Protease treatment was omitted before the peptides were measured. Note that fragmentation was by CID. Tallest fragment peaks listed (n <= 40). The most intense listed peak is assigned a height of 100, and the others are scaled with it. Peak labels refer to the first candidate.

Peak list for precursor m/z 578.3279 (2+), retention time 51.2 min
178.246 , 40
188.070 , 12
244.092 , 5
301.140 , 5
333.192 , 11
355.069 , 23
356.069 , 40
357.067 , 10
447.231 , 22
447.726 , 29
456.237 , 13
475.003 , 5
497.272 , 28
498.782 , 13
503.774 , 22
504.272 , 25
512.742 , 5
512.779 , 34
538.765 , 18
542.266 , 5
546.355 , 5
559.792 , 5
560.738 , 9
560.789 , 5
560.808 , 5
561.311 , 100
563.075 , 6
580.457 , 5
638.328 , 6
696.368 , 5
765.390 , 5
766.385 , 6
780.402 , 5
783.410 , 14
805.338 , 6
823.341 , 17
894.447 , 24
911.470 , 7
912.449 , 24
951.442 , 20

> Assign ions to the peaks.
447.231 -> b7-H2O^2 | 447.726 -> b7-NH3^2 | 456.237 -> b7^2 | 503.774 -> b8-H2O^2 | 504.272 -> b8-H2O^2 13C | 512.779 -> b8^2 | 542.266 -> b4 | 638.328 -> b5-NH3 | 766.385 -> b6-NH3 | 783.410 -> b6 | 894.447 -> b7-NH3 | 911.470 -> b7

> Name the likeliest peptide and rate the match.
  EQRQLQQLL: 95%
Another precursor seems to contribute: NESEYTVKW/2 at m/z 578.27, with 244.092 -> b2 | 333.192 -> y2 | 696.368 -> y5 | 823.341 -> b7 | 912.449 -> y7 | 951.442 -> b8